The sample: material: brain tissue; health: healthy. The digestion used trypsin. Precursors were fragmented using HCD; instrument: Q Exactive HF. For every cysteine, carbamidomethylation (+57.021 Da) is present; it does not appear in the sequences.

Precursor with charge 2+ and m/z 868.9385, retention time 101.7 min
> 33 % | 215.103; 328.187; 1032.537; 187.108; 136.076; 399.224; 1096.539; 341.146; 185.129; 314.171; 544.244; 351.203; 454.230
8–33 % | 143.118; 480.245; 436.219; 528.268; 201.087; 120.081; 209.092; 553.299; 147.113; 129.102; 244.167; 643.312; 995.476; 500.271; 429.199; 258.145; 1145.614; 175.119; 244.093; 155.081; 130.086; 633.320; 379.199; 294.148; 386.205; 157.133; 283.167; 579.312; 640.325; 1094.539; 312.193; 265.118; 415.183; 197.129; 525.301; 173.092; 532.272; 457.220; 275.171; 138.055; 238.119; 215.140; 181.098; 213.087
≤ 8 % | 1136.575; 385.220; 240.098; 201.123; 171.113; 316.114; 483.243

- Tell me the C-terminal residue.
  K (lysine).

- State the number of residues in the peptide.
  Its length is 15 residues.

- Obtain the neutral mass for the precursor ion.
  First m/z − 1.00728, then × 2: 1735.862 Da.

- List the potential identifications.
  DVLAEIPDQLVSYM[+15.9949]K
Reliability: 99%

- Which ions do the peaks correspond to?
  129.102 → y1-18
130.086 → y1-17
136.076 → imm. Y
147.113 → y1
187.108 → a2
215.103 → b2
294.148 → y2
314.171 → int LAE
328.187 → b3
341.146 → int PDQ
399.224 → b4
454.230 → int IPDQ
480.245 → y4-64
500.271 → a5
528.268 → b5
544.244 → y4
553.299 → int PDQLV
579.312 → y5-64
643.312 → y5
1032.537 → y9-64
1096.539 → y9
1145.614 → y10-64

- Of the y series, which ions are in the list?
  y1, y2, y4, y5 and y9.

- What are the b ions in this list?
  b2, b3, b4 and b5.

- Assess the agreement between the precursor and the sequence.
  Since the calculated m/z is 868.9424, the error works out to -4.5 ppm.

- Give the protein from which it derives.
  Copine 5 (CPNE5, A0ABI7Z1I8), residues 545 to 559.